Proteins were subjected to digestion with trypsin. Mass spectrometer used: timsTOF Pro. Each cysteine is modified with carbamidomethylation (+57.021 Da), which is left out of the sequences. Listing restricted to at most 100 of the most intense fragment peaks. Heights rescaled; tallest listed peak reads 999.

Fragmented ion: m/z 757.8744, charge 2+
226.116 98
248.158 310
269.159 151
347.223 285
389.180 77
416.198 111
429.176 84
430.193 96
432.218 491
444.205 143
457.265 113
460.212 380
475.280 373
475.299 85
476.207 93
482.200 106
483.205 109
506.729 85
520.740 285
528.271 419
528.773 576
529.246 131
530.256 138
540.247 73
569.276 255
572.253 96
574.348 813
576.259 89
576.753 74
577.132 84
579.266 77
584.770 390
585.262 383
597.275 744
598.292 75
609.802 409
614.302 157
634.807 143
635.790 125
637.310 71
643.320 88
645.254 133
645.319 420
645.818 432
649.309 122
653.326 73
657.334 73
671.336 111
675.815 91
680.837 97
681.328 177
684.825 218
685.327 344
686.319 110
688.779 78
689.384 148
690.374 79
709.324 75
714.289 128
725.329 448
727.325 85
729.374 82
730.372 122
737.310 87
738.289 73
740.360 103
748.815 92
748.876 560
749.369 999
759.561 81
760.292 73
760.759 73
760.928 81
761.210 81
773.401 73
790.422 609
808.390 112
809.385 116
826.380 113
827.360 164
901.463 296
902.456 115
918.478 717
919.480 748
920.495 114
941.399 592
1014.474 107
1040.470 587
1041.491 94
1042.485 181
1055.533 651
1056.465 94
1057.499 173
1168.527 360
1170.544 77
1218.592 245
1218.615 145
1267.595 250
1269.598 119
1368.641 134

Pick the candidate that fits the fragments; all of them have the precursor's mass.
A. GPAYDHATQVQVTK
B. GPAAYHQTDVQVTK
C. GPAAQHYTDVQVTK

B, peptide GPAAYHQTDVQVTK.

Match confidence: 0.99
Peak annotations: 248.158 y2; 347.223 y3; 475.280 y4; 574.348 y5; 689.384 y6; 790.422 y7; 918.478 y8; 1055.533 y9; 528.271 y9++; 1218.615 y10; 609.802 y10++; 645.319 y11++; 680.837 y12++; 729.374 y13++; 226.116 b3; 460.212 b5; 597.275 b6; 725.329 b7; 826.380 b8; 941.399 b9; 1040.470 b10; 520.740 b10++; 1168.527 b11; 584.770 b11++; 1267.595 b12; 1368.641 b13; 684.825 b13++; 457.265 y4-H2O; 773.401 y7-NH3; 901.463 y8-NH3; 579.266 b6-H2O; 576.259 b11-NH3++; 675.815 b13-H2O++; 432.218 a5; 569.276 a6; 748.876 precursor-H2O++; 749.369 precursor-NH3++; 444.205 int. QTDV; 540.247 int. PAAYH; 645.818 y11++ isotope; 685.327 b13++ isotope; 919.480 y8 isotope